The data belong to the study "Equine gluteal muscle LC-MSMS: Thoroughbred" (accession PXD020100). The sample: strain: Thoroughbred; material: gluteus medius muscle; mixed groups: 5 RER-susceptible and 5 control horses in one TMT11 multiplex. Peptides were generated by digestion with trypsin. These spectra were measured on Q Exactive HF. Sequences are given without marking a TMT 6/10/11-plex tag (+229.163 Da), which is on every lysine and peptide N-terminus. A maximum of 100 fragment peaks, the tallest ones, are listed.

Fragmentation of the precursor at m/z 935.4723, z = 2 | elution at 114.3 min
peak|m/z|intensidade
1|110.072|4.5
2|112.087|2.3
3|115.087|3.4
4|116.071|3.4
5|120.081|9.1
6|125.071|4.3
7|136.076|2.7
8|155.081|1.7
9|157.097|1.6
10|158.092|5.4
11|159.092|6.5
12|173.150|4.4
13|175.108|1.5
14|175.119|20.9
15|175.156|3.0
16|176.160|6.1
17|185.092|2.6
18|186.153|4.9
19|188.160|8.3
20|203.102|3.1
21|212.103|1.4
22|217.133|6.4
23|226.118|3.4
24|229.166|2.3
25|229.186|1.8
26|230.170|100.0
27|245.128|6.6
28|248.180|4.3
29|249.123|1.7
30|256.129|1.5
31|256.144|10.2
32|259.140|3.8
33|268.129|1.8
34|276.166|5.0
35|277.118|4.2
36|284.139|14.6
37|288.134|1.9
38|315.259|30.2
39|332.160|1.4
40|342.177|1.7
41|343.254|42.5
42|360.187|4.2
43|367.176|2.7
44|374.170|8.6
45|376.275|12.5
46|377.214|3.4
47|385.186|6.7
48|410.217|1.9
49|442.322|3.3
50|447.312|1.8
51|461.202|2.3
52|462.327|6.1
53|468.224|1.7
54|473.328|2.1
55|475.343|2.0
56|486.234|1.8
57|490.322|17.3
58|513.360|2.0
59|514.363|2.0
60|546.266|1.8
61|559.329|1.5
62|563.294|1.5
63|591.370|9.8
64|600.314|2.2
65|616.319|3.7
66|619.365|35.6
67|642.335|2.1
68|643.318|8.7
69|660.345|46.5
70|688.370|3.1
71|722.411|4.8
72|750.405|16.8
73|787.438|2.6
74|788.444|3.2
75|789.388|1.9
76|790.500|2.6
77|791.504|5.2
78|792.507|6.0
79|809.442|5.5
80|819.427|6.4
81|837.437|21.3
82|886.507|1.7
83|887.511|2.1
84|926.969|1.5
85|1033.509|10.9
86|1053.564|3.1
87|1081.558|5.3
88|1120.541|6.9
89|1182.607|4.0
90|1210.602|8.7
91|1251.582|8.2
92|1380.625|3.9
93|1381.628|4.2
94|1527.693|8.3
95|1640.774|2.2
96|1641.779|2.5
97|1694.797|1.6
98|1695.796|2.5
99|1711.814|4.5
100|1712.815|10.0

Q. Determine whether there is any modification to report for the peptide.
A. The answer is no.

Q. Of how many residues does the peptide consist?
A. Residue count: 13.

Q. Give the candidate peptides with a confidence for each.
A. LFEMSPFEPWTTR, 99%

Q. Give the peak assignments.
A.
175.119 y1
276.166 y2
377.214 y3
563.294 y4
660.345 y5
789.388 y6
1033.509 y8
1120.541 y9
1251.582 y10
1380.625 y11
1527.693 y12
343.254 b1
490.322 b2
619.365 b3
750.405 b4
837.437 b5
1081.558 b7
1210.602 b8
158.092 y1-NH3
259.140 y2-NH3
360.187 y3-NH3
546.266 y4-NH3
642.335 y5-H2O
643.318 y5-NH3
819.427 b5-H2O
315.259 a1
462.327 a2
591.370 a3
722.411 a4
809.442 a5
1053.564 a7
1182.607 a8
157.097 internal-SP-CO
175.108 internal-TT-CO
185.092 internal-SP
203.102 internal-TT
217.133 internal-PF-CO
245.128 internal-PF
249.123 internal-FE-CO
256.144 internal-PW-CO
277.118 internal-FE
284.139 internal-PW
288.134 internal-WT
332.160 internal-SPF
367.176 internal-PWT-H2O
374.170 internal-PFE
385.186 internal-PWT
461.202 internal-SPFE
486.234 internal-PWTT
112.087 imm. R-NH3
120.081 imm. F
159.092 imm. W
230.170 tag ion
1381.628 y11 M+1

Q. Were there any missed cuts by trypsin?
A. There are none.